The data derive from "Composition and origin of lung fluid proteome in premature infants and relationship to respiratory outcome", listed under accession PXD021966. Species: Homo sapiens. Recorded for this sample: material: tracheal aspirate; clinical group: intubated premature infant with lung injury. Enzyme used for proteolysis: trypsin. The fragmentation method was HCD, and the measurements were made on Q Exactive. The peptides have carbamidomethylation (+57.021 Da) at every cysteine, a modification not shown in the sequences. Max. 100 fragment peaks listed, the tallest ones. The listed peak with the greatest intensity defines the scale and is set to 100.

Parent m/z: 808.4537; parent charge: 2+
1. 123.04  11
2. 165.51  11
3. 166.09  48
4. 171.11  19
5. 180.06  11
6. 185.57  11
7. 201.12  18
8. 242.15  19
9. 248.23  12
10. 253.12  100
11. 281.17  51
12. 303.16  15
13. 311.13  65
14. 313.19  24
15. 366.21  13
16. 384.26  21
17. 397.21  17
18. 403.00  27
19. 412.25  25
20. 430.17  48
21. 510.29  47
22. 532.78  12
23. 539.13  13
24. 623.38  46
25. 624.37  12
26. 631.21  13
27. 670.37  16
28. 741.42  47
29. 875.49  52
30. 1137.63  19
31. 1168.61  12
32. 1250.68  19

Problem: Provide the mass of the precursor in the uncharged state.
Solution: It is 1614.893 Da, since (m/z − 1.00728) × 2 gives that value.

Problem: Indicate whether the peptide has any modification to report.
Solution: No, there is none to report.

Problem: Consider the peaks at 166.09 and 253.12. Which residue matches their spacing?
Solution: The separation is 87.03, consistent with serine (S) at residue mass 87.03.

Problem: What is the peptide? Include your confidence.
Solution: GIAAVTDIPLGEIISF
Match probability: 99%
Could also be: n/a

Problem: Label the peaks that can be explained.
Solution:
  166.09 y1
  253.12 y2
  366.21 y3
  875.49 y8
  171.11 b2
  242.15 b3
  313.19 b4
  412.25 b5
  741.42 b8
  1137.63 b12
  384.26 a5
  201.12 int. VT
  397.21 int. PLGE
  510.29 int. PLGEI
  623.38 int. PLGEII

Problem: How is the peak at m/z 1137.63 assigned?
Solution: That peak, m/z 1137.63, is b12: the first 12 residues (GIAAVTDIPLGE), charge 1+.

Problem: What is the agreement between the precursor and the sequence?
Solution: m/z calculated: 808.4507. Resulting error: +3.7 ppm.

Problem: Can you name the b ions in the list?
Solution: b2, b3, b4, b5, b8 and b12.